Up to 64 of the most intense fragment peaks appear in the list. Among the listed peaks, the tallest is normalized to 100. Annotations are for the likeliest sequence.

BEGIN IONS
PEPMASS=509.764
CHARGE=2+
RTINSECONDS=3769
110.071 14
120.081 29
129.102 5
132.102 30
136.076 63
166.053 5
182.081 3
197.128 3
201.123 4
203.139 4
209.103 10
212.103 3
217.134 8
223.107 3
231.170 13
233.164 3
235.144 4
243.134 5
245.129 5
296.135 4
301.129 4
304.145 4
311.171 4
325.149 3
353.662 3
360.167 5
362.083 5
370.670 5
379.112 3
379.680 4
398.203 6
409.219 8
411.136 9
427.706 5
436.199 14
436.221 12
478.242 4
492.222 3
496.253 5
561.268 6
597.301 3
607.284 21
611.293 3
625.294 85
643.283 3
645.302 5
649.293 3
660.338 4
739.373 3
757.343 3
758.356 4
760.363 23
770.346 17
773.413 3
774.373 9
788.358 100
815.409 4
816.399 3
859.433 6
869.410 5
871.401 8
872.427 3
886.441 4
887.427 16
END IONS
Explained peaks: 110.07 H immonium, 132.10 y1, 136.08 Y immonium, 201.12 int SL, 209.10 b2, 231.17 y2, 296.14 b3, 304.15 b6-H2O^2, 409.22 b4, 478.24 b5-H2O, 496.25 b5, 597.30 a6, 607.28 b6-H2O, 625.29 b6, 760.36 a7, 770.35 b7-H2O, 788.36 b7, 859.43 a8, 869.41 b8-H2O, 887.43 b8
Candidate sequences: {"HASLSEYVL": "99%"}
Mods: none | Molecular formula: C46H71N11O15 | Calculated mass: 1017.5131 Da | Explained intensity: 65% | Precursor neutral mass: 1017.513 Da | Order not fixed by the main ion series: H1-A2
Probably mixed in: FPNVYHEL (2+, m/z 509.75): 245.13 b2, 398.20 y3, 561.27 y4, 660.34 y5, 774.37 y6

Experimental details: Organism of origin: Homo sapiens. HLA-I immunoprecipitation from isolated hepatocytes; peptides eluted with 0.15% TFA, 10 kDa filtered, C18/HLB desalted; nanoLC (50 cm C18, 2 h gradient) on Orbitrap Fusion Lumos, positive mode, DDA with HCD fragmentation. Sample details: extract: HLA-I bound peptides (immunoprecipitation). Was there a digestion step? No, the peptides were measured without protease treatment. Run on Orbitrap Fusion Lumos, fragmented with HCD.